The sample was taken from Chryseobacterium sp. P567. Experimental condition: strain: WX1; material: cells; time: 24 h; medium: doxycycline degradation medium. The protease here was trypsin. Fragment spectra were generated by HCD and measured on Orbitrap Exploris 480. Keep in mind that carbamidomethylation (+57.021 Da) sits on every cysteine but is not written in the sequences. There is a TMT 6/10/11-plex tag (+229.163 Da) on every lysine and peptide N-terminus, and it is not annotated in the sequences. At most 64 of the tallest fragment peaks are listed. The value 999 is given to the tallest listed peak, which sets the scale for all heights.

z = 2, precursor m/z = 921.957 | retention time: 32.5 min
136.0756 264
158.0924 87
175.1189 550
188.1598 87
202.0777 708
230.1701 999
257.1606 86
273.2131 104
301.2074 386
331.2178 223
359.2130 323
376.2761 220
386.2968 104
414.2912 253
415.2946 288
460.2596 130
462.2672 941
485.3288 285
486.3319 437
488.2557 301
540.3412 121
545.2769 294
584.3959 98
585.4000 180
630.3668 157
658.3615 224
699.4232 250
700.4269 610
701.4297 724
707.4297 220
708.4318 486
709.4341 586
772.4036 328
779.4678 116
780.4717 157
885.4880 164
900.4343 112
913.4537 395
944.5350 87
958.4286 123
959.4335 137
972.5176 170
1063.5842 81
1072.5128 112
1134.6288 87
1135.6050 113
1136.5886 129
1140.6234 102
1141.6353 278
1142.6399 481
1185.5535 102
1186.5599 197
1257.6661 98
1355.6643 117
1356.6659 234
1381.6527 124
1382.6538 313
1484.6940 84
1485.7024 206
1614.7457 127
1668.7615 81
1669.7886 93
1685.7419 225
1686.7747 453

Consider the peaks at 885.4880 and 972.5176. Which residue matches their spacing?
Subtraction gives 87.0296, which matches the residue mass of serine (S) (87.0320).

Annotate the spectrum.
{"Y immonium": 136.0756, "y1-NH3": 158.0924, "y1": 175.1189, "intact tag": 230.1701, "y2-NH3": 257.1606, "a1": 331.2178, "b1": 359.2130, "a2": 460.2596, "y4": 462.2672, "b2": 488.2557, "b3": 545.2769, "a4": 630.3668, "b4": 658.3615, "b5": 772.4036, "b6": 885.4880, "p-NH3^2": 913.4537, "y8": 958.4286, "y8 13C": 959.4335, "b7": 972.5176, "y10": 1185.5535, "y12": 1355.6643, "b10": 1381.6527, "y13": 1484.6940}

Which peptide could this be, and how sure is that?
1. EEGINLSYMDTSVR - 0.99